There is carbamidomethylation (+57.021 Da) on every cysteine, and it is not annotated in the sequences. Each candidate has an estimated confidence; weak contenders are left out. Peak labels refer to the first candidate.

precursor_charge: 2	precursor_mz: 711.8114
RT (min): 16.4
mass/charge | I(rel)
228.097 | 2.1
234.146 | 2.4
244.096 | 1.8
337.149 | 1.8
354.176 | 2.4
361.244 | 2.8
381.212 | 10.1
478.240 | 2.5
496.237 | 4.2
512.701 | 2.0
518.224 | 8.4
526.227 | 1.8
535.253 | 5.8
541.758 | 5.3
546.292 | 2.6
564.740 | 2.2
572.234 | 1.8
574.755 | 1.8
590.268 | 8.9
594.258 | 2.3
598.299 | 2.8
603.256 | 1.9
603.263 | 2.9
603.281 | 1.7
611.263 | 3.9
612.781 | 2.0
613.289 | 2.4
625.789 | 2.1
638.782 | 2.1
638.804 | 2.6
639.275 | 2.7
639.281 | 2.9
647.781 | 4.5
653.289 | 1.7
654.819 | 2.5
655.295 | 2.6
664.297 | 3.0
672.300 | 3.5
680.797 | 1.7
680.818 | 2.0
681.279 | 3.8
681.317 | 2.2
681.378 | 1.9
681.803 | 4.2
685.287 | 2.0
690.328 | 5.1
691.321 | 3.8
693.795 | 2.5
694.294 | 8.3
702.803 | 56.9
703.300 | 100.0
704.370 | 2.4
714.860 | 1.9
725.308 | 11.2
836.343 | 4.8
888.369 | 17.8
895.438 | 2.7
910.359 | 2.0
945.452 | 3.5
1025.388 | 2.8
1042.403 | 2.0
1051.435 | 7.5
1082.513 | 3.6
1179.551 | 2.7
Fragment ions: 234.146: y2 +SK | 381.212: y3 +F | 496.237: y4 +D | 611.263: y5 +D | 725.308: y6 +N | 888.369: y7 +Y | 1051.435: y8 +Y | 526.227: y8 2+ | 1179.551: y9 +K | 590.268: y9 2+ | 647.781: y10 2+ +D | 244.096: b2 +QD | 535.253: b4 +KY | 1042.403: b8 | 638.782: y10-H2O 2+ | 639.275: y10-NH3 2+ | 354.176: b3-H2O | 518.224: b4-NH3 | 681.279: b5-NH3 | 910.359: b7-NH3 | 1025.388: b8-NH3 | 512.701: b8-H2O 2+ | 702.803: p-H2O 2+ | 703.300: p-NH3 2+ | 639.281: y10-H2O 2+ iso1
First choice: QDKYYNDDFSK (0.99)
Formula: C63H87N15O23
Theoretical neutral mass: 1421.6099 Da
Bond coverage: 9 of 10
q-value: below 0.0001
Observed mass: 1421.608 Da
Stretches of unproven order: S10-K11

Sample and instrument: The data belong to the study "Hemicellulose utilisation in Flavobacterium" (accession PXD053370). Sample species: Flavobacterium sp. F52. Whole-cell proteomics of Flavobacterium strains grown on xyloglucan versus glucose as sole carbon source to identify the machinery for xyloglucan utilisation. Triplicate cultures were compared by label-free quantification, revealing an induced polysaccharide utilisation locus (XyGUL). The sample: strain: DSM2064 (UW101); material: whole cells; medium: minimal A medium with xyloglucan. Digestion was done with trypsin. These spectra were measured on Orbitrap Fusion.